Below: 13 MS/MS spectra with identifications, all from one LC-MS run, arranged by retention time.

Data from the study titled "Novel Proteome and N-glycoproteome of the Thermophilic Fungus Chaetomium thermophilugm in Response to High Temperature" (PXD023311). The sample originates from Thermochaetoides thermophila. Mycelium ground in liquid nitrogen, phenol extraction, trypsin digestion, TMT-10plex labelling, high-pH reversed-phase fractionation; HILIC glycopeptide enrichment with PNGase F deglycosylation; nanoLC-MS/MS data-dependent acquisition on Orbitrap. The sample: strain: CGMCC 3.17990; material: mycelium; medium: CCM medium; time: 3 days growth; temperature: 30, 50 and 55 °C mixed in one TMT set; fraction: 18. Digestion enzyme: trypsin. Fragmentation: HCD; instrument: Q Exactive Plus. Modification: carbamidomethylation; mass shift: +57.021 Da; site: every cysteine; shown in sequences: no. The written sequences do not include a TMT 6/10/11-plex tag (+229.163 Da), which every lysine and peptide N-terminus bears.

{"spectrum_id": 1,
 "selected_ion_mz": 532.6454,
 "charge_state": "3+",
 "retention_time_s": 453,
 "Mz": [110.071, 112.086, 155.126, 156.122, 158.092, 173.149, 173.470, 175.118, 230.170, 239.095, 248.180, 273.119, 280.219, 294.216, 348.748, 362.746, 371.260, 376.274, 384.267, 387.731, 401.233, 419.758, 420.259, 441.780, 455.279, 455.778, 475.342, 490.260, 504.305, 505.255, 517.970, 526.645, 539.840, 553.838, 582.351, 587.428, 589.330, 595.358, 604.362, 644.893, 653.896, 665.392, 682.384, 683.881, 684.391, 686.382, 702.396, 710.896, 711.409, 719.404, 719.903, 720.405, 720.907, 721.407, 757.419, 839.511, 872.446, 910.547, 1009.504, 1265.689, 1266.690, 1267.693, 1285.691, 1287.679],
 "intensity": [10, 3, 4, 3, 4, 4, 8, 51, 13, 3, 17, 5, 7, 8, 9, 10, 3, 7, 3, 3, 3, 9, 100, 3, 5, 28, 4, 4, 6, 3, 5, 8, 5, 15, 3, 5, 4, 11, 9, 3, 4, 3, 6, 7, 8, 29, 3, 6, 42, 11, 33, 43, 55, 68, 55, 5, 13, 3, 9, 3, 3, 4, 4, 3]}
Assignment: KHDAPVTVDR - 0.99
Formula: C64[13C]8H120N18[15N]2O20
Share of listed intensity explained: 56%
Bonds covered: 9 of 9
What each peak is: {"420.259": "b3 2+", "757.419": "y7", "175.118": "y1", "711.409": "b9 2+", "686.382": "y6", "455.778": "b4 2+", "553.838": "b6 2+", "230.170": "tag ion", "872.446": "y8", "595.358": "b7-H2O 2+", "110.071": "immonium H", "362.746": "b2 2+", "1009.504": "y9", "604.362": "b7 2+", "294.216": "b1 2+", "526.645": "p-H2O 3+", "504.305": "b5 2+", "839.511": "b3", "273.119": "y2-NH3", "587.428": "b1", "158.092": "y1-NH3", "490.260": "y4", "653.896": "b8 2+", "589.330": "y5", "505.255": "y9 2+", "644.893": "b8-H2O 2+", "910.547": "b4", "112.086": "immonium R-NH3"}

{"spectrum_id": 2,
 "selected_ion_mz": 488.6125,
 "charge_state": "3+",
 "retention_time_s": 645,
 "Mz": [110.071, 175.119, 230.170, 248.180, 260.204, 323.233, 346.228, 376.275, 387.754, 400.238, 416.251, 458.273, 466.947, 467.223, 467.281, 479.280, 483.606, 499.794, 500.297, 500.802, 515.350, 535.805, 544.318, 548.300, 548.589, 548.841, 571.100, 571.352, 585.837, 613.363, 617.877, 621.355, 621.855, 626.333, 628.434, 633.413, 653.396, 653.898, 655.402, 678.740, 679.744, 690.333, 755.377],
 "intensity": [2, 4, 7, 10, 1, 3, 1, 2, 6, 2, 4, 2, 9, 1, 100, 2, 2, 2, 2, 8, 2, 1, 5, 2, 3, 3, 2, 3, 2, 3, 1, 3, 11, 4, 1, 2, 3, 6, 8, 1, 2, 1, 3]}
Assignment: M(ox)SPEELKR - 0.90
Formula: C57[13C]8H112N14[15N]2O19S
Share of listed intensity explained: 60%
Bonds covered: 5 of 7
What each peak is: {"467.281": "p-CH4SO 3+", "500.802": "y6 2+", "230.170": "tag ion", "387.754": "y4 2+", "544.318": "y7 2+", "175.119": "y1", "626.333": "b4-CH4SO", "323.233": "y3 2+", "755.377": "b5-CH4SO", "515.350": "y2-NH3", "400.238": "b2-CH4SO", "535.805": "y7-NH3 2+", "628.434": "y3-NH3", "690.333": "b4"}

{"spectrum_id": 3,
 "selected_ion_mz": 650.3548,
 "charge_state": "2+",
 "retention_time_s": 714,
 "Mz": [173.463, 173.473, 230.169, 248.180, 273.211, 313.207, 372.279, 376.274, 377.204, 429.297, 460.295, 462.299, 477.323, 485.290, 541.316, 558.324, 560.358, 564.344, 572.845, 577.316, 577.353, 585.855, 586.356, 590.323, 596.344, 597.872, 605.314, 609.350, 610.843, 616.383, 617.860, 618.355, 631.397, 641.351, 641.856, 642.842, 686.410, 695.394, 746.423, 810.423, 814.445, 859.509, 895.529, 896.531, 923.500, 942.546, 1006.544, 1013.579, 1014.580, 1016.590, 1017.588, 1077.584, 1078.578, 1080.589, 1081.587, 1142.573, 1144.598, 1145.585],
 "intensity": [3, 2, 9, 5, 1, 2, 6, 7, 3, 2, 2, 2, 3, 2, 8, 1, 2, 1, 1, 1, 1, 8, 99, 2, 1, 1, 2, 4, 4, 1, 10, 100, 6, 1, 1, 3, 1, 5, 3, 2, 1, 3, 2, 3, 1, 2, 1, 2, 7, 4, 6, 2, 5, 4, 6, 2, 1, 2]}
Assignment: M(ox)IDAM(ox)TK - 0.90
Formula: C49[13C]8H100N10[15N]2O17S2
Share of listed intensity explained: 43%
Bonds covered: 5 of 6
What each peak is: {"618.355": "p-CH4SO 2+", "230.169": "tag ion", "541.316": "b3-CH4SO", "376.274": "y1", "631.397": "y4-CH4SO", "695.394": "y4", "859.509": "y6-CH4SO", "477.323": "y2", "746.423": "y5-CH4SO", "377.204": "b1", "605.314": "b3", "460.295": "y2-NH3", "560.358": "y3-CH4SO", "810.423": "y5", "462.299": "a2", "641.856": "p-H2O 2+ 13C", "923.500": "y6", "577.316": "a3", "641.351": "p-H2O 2+"}

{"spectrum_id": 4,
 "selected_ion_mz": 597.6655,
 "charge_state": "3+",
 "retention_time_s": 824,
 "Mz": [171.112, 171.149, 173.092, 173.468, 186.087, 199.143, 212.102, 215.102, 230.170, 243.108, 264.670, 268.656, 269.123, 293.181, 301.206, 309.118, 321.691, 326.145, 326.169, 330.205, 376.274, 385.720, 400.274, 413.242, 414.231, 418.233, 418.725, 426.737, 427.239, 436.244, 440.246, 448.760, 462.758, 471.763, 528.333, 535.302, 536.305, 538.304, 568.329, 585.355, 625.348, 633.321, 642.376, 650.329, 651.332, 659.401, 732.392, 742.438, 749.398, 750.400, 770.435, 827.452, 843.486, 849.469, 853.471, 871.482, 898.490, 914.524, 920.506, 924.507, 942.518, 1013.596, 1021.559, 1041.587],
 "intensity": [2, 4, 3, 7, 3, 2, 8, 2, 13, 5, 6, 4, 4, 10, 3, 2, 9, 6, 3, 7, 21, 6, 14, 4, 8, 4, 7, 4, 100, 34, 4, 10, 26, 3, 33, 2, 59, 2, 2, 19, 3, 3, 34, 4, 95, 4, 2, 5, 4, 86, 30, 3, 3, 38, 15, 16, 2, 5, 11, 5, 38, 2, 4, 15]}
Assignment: AVQGGQTAVVDCK - 0.99
Formula: C70[13C]8H133N19[15N]2O24S
Share of listed intensity explained: 67%
Bonds covered: 12 of 12
What each peak is: {"651.332": "y3", "750.400": "y4", "536.305": "y2", "849.469": "y5", "942.518": "b8", "642.376": "b5", "528.333": "b3", "770.435": "b6", "376.274": "y1", "585.355": "b4", "871.482": "b7", "1041.587": "b9", "853.471": "b7-H2O", "400.274": "b2", "230.170": "tag ion", "920.506": "y6", "243.108": "QGG internal", "742.438": "a6", "924.507": "b8-H2O", "914.524": "a8", "171.149": "VV-CO internal", "1021.559": "y7", "268.656": "y2 2+", "633.321": "y3-H2O", "186.087": "QG internal", "173.092": "TA internal", "326.169": "y3 2+", "625.348": "b5-NH3", "301.206": "b1", "843.486": "a7", "171.112": "AV internal", "732.392": "y4-H2O", "199.143": "VV internal", "1013.596": "a9", "215.102": "VD internal", "568.329": "b4-NH3"}

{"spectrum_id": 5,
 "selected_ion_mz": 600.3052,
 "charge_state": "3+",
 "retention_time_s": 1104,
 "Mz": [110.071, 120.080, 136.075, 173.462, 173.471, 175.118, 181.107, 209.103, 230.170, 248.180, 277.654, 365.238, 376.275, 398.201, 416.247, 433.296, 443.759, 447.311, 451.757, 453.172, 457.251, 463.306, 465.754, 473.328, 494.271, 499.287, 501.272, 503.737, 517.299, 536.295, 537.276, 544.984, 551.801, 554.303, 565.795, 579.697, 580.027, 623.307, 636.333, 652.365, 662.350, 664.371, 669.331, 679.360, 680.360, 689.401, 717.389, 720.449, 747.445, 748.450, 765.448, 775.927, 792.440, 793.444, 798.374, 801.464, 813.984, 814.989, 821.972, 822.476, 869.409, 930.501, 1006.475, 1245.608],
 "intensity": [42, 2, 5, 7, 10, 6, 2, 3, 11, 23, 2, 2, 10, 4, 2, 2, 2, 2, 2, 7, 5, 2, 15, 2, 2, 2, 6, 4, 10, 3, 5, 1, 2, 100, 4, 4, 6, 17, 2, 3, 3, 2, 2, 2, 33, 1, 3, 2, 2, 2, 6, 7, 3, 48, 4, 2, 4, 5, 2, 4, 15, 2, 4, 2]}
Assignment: WTYIHAEDPPQGR - 0.99
Formula: C79[13C]4H120N21[15N]O23
Share of listed intensity explained: 74%
Bonds covered: 10 of 12
What each peak is: {"554.303": "y5", "793.444": "b4", "110.071": "immonium H", "680.360": "b3", "623.307": "b8 2+", "869.409": "y8", "465.754": "b5 2+", "230.170": "tag ion", "517.299": "b2", "453.172": "HAED internal", "765.448": "a4", "175.118": "y1", "501.272": "b6 2+", "136.075": "immonium Y", "457.251": "y4", "537.276": "y5-NH3", "798.374": "y7", "565.795": "b7 2+", "1006.475": "y9", "503.737": "y9 2+", "209.103": "HA internal", "662.350": "b3-H2O", "652.365": "a3", "277.654": "y5 2+", "1245.608": "b8", "416.247": "b1", "669.331": "y6", "930.501": "b5", "181.107": "HA-CO internal", "499.287": "b2-H2O"}

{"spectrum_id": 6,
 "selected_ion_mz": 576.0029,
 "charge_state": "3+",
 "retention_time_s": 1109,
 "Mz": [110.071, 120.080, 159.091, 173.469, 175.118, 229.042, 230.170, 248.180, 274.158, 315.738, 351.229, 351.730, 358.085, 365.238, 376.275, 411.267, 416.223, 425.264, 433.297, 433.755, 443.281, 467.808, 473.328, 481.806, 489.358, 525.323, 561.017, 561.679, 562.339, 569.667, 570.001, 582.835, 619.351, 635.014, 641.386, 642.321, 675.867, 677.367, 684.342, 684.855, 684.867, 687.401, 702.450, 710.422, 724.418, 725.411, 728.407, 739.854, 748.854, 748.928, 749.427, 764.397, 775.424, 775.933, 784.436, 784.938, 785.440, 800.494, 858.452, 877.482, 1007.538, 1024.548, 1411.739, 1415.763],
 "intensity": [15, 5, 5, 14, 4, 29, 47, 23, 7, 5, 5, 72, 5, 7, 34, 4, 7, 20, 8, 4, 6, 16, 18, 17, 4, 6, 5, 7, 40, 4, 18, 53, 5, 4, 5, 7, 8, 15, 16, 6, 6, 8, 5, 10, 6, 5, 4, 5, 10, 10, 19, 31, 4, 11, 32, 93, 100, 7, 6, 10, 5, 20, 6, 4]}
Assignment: KDFLSDGEK - 0.99
Formula: C69[13C]12H131N14[15N]3O23
Share of listed intensity explained: 40%
Bonds covered: 6 of 8
What each peak is: {"351.730": "b2 2+", "582.835": "b6 2+", "230.170": "tag ion", "562.339": "y3", "376.275": "y1", "764.397": "y5", "425.264": "b3 2+", "1024.548": "y7", "570.001": "p-H2O 3+", "481.806": "b4 2+", "677.367": "y4", "877.482": "y6", "675.867": "b8 2+", "525.323": "b5 2+", "702.450": "b2", "120.080": "immonium F"}

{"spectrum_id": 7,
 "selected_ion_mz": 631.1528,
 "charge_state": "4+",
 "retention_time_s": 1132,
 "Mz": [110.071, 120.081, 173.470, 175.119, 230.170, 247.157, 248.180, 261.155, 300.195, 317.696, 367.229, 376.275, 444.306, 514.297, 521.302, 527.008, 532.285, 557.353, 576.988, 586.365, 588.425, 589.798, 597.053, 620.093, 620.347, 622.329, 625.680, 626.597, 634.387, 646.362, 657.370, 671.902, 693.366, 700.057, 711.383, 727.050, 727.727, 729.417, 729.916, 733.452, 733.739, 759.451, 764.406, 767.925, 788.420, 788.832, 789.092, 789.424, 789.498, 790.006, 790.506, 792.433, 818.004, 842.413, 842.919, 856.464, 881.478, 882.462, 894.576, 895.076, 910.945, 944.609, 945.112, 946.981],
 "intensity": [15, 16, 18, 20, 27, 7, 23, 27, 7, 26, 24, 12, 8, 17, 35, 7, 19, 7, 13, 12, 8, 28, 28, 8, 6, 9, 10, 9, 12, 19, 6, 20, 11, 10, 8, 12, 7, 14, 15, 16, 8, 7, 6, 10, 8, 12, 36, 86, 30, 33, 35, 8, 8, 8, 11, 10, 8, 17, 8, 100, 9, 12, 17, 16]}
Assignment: GPHIVPLPLVRPEPGKK - 0.90
Formula: C110[13C]12H204N27[15N]3O26
Share of listed intensity explained: 41%
Bonds covered: 7 of 16
What each peak is: {"895.076": "y12 2+", "790.506": "y10 2+ 13C", "521.302": "b3", "790.006": "y10 2+", "597.053": "y12 3+", "261.155": "b3 2+", "230.170": "tag ion", "317.696": "b4 2+", "367.229": "b5 2+", "945.112": "y13 2+ 13C", "733.452": "b5", "110.071": "immonium H", "634.387": "b4", "944.609": "y13 2+", "376.275": "y1", "818.004": "b13 2+", "444.306": "y4 2+", "527.008": "y10 3+", "557.353": "y6 2+"}

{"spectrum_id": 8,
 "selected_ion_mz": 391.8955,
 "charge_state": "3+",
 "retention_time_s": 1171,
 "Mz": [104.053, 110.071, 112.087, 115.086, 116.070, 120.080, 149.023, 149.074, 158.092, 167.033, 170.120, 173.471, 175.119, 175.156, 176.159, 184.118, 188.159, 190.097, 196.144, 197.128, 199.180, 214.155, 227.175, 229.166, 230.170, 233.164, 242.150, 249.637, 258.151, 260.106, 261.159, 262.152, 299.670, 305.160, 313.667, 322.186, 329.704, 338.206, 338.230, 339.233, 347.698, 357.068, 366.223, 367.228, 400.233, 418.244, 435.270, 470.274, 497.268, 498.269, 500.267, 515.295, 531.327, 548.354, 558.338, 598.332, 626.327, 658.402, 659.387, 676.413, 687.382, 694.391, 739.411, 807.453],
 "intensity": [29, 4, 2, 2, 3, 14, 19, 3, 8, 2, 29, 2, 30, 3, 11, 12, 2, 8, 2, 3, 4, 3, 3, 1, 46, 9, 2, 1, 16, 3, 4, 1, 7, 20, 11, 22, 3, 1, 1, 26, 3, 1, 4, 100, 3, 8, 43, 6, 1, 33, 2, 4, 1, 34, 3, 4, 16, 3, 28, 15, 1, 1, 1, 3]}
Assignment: HMQILFR - 0.99
Formula: C51[13C]4H89N14[15N]O11S
Share of listed intensity explained: 79%
Bonds covered: 6 of 6
What each peak is: {"367.228": "b1", "230.170": "tag ion", "435.270": "y3", "548.354": "y4", "498.269": "b2", "175.119": "y1", "104.053": "immonium M", "659.387": "y5-NH3", "339.233": "a1", "322.186": "y2", "305.160": "y2-NH3", "626.327": "b3", "676.413": "y5", "120.080": "immonium F", "184.118": "b1 2+", "313.667": "b3 2+", "233.164": "LF-CO internal", "158.092": "y1-NH3", "418.244": "y3-NH3", "470.274": "a2", "110.071": "immonium H", "598.332": "a3", "199.180": "IL-CO internal", "261.159": "LF internal", "260.106": "MQ internal", "214.155": "QI-CO internal", "807.453": "y6", "227.175": "IL internal", "242.150": "QI internal", "112.087": "immonium R-NH3", "249.637": "b2 2+", "531.327": "y4-NH3", "739.411": "b4"}

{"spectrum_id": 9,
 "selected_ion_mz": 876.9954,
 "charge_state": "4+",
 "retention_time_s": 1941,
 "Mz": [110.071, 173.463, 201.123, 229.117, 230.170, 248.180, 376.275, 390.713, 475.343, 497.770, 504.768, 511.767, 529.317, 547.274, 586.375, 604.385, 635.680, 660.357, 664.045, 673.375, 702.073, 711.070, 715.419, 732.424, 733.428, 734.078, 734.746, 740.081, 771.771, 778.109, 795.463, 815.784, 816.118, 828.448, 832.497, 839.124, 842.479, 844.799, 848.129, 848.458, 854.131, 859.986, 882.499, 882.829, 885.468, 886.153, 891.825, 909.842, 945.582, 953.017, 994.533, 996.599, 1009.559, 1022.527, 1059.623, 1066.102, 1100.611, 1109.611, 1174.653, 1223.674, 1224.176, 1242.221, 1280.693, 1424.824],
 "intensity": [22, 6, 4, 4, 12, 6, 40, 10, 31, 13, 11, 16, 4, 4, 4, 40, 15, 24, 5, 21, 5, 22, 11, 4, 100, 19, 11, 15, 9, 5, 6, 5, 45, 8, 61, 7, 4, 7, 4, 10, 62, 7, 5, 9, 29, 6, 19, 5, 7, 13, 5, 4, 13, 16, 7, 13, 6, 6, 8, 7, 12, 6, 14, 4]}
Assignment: EMGLPAGHPLKEGELISLDNLVEEVK - 0.99
Formula: C148[13C]12H265N34[15N]3O47S
Share of listed intensity explained: 81%
Bonds covered: 19 of 25
What each peak is: {"733.428": "y4", "854.131": "b20 3+", "832.497": "y5", "816.118": "b19 3+", "376.275": "y1", "604.385": "y3", "475.343": "y2", "885.468": "b7", "660.357": "b4", "711.070": "b16 3+", "110.071": "immonium H", "673.375": "b15 3+", "891.825": "b21 3+", "1022.527": "b8", "511.767": "b8 2+", "740.081": "b17 3+", "635.680": "b14 3+", "1280.693": "b20 2+", "1066.102": "b16 2+", "1009.559": "b15 2+", "953.017": "b14 2+", "1224.176": "b19 2+ 13C", "230.170": "tag ion", "715.419": "y4-H2O", "828.448": "b6", "1174.653": "y8", "1223.674": "b19 2+", "945.582": "y6", "1059.623": "y7", "859.986": "b12 2+", "1242.221": "y18 2+", "1109.611": "b17 2+", "795.463": "b11 2+", "1100.611": "b17-H2O 2+", "994.533": "a8", "201.123": "IS internal", "586.375": "y3-H2O", "229.117": "LD internal", "547.274": "b3"}

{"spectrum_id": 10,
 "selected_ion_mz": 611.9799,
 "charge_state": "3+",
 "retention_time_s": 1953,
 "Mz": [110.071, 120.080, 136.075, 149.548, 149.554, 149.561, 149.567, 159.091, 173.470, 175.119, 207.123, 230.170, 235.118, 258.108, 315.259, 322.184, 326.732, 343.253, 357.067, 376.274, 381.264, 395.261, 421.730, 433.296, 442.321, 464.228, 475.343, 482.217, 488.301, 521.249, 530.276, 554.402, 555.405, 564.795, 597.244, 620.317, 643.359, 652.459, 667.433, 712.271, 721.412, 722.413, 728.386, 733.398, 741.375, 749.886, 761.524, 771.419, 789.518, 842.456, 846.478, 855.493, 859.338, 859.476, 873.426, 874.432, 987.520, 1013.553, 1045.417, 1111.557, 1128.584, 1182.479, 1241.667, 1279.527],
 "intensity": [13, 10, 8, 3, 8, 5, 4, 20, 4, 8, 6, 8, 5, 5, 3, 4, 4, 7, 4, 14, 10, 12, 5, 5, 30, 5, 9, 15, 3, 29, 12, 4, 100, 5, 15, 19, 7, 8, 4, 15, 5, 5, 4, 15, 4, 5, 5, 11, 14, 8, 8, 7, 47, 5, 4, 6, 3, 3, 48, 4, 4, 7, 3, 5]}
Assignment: IVLPHWFDDCFR - 0.99
Formula: C84[13C]4H125N20[15N]O20S
Share of listed intensity explained: 59%
Bonds covered: 11 of 11
What each peak is: {"555.405": "b3", "1045.417": "y7", "859.338": "y6", "442.321": "b2", "159.091": "immonium W", "597.244": "y4", "712.271": "y5", "482.217": "y3", "789.518": "b5", "110.071": "immonium H", "395.261": "b5 2+", "120.080": "immonium F", "652.459": "b4", "230.170": "tag ion", "175.119": "y1", "1182.479": "y8", "343.253": "b1", "207.123": "PH-CO internal", "235.118": "PH internal", "761.524": "a5", "1279.527": "y9", "322.184": "y2", "488.301": "b6 2+", "315.259": "a1"}

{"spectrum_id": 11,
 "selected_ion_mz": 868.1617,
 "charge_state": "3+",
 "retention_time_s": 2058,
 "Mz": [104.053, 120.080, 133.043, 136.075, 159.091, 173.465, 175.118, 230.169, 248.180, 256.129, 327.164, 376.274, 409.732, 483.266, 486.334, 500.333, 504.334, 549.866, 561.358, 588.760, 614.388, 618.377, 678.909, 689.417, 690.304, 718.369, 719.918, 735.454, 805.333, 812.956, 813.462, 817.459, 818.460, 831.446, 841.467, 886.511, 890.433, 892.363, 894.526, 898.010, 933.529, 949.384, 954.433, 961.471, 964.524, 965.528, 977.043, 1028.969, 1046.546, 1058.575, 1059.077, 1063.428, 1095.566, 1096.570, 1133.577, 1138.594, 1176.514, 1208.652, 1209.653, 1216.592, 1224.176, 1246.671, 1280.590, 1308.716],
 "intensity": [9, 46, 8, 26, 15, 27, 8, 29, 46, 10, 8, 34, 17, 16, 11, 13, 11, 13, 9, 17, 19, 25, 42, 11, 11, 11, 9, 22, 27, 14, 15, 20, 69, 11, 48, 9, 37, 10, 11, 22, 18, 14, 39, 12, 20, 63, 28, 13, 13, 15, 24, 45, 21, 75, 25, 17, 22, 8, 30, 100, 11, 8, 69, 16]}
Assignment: KLEGIVEELSSQIEVESVR - 0.90
Formula: C108[13C]8H198N26[15N]2O38
Share of listed intensity explained: 14%
Bonds covered: 9 of 18
What each peak is: {"678.909": "b8 2+", "230.169": "tag ion", "1133.577": "y10", "735.454": "b9 2+", "614.388": "b7 2+", "1046.546": "y9", "500.333": "b5 2+", "549.866": "b6 2+", "718.369": "y6", "886.511": "b12 2+", "175.118": "y1", "1246.671": "y11"}

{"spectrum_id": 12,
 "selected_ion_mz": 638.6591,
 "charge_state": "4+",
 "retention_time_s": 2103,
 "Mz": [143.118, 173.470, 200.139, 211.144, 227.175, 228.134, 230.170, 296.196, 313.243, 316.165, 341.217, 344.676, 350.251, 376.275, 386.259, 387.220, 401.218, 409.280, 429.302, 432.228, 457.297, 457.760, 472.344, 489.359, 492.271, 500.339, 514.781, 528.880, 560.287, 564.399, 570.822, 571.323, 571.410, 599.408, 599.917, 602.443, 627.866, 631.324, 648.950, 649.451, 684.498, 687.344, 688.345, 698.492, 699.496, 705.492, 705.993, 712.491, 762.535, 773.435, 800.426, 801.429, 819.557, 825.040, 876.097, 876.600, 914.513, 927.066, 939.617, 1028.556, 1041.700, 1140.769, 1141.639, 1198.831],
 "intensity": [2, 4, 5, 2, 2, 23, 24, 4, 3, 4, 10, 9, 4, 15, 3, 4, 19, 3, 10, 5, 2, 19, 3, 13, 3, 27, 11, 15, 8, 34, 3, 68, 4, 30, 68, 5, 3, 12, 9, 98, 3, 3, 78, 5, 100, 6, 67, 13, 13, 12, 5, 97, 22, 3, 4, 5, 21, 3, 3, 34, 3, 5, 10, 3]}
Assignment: SDQAGILNLLVAAKPLLK - 0.99
Formula: C109[13C]12H210N25[15N]3O30
Share of listed intensity explained: 79%
Bonds covered: 16 of 17
What each peak is: {"699.496": "y4", "649.451": "y8 2+", "801.429": "b6", "688.345": "b5", "599.917": "y7 2+", "705.993": "y9 2+", "564.399": "y6 2+", "1028.556": "b8", "599.408": "VAAK internal", "500.339": "AAK internal", "230.170": "tag ion", "228.134": "LN internal", "819.557": "y11 2+", "914.513": "b7", "376.275": "y1", "528.880": "y5 2+", "489.359": "y2", "762.535": "y10 2+", "631.324": "b4", "773.435": "a6", "429.302": "AK internal", "341.217": "ILN internal", "1141.639": "b9", "560.287": "b3", "200.139": "LN-CO internal", "876.600": "y12 2+ 13C", "432.228": "b2", "602.443": "y3", "876.097": "y12 2+", "350.251": "y4 2+", "927.066": "b14 2+", "1198.831": "y7", "211.144": "PL internal", "227.175": "IL internal"}

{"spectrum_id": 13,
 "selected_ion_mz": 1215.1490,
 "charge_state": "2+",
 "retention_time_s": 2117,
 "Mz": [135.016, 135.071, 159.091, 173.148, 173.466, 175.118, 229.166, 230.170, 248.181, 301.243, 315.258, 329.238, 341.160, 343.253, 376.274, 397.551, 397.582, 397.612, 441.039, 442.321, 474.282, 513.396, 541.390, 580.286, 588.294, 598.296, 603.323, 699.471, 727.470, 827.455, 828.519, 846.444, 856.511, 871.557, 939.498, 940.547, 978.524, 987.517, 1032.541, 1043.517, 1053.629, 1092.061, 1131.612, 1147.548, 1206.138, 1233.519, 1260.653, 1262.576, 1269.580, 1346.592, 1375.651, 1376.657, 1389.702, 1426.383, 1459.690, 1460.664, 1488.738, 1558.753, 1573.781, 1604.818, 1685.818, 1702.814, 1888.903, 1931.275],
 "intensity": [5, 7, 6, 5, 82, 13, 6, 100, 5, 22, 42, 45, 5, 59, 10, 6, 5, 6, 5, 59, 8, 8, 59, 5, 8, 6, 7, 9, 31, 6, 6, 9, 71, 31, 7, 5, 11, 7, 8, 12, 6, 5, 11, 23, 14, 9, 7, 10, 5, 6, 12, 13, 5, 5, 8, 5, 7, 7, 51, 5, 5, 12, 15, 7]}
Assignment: VLVWEPSEEVSVAATEIWR - 0.99
Formula: C109[13C]4H174N25[15N]O33
Share of listed intensity explained: 55%
Bonds covered: 13 of 18
What each peak is: {"230.170": "tag ion", "856.511": "b5", "442.321": "b2", "541.390": "b3", "1573.781": "y14", "329.238": "b1", "727.470": "b4", "301.243": "a1", "1888.903": "y16", "1206.138": "p-H2O 2+", "175.118": "y1", "1702.814": "y15", "1131.612": "y10", "846.444": "y7", "699.471": "a4", "513.396": "a3", "1032.541": "y9", "474.282": "y3", "1459.690": "y13-NH3", "1260.653": "y11", "603.323": "y4", "828.519": "a5", "159.091": "immonium W", "1389.702": "y12"}